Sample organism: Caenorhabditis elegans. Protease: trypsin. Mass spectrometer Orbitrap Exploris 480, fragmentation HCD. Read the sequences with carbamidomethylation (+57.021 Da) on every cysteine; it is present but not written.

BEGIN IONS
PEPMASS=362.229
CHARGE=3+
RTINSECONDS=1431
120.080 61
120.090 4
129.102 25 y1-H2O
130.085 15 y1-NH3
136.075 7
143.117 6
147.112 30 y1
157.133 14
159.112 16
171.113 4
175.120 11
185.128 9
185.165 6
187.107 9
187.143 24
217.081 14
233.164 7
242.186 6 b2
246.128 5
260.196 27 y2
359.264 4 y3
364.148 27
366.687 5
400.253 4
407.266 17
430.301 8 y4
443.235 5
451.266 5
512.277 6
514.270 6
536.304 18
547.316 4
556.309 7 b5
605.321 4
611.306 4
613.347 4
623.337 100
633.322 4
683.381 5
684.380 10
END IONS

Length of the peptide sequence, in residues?
It has 10 residues.

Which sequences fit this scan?
KLQGEVAVLK
Estimated confidence: near certain, 99%
Also possible: none close

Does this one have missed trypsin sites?
1 skipped, after K1.